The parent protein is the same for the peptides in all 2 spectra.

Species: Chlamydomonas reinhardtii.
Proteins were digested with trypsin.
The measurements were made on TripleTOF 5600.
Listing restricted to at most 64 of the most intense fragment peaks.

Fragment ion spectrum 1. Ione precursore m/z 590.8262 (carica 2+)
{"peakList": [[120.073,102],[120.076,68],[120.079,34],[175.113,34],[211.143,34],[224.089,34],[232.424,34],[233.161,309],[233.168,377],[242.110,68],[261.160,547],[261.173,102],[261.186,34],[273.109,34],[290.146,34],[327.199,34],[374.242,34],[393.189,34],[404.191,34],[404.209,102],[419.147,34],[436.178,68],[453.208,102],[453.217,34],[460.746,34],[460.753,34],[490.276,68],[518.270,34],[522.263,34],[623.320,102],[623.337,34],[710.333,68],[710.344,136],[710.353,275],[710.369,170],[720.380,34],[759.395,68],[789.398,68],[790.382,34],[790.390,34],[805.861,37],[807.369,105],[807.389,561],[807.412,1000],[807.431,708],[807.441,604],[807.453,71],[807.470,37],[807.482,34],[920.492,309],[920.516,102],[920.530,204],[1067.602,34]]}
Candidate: LFLPSGLYDR, high
Assigned peaks:
- imm F, 120.079
- a2, 233.168
- b2, 261.160
- y2, 290.146
- b3, 374.242
- y7²⁺, 404.209
- y3-NH3, 436.178
- y3, 453.208
- y8²⁺, 460.746
- y5, 623.320
- y6, 710.344
- y7-H2O, 789.398
- y7-NH3, 790.382
- y7, 807.389
- y8, 920.492

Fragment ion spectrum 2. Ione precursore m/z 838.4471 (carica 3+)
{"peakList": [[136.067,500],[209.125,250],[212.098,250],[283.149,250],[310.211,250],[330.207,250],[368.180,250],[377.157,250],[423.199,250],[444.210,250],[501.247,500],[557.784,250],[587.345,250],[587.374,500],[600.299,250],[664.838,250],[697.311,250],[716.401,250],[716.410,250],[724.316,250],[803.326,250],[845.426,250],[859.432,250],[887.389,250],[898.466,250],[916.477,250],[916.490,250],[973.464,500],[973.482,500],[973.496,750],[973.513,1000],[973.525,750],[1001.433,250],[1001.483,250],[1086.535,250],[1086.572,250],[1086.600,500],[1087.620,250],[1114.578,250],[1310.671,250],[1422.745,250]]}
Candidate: HVADPFGYNLLTVLGAEERTPTL, high
Assigned peaks:
- y3, 330.207
- b4, 423.199
- b8²⁺, 444.210
- y5, 587.345
- b12²⁺, 664.838
- y6, 716.401
- y7, 845.426
- b8, 887.389
- y8-H2O, 898.466
- y8, 916.477
- y9, 973.496
- b9, 1001.433
- y10, 1086.572
- b12-H2O, 1310.671

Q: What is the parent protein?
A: Chlorophyll a-b binding protein, chloroplastic (lhcb5, Q9FEK6).

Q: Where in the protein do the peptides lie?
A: LFLPSGLYDR (59-68), HVADPFGYNLLTVLGAEERTPTL (267-289).

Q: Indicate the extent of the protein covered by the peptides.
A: Covered: 33 of 289 residues = 11%.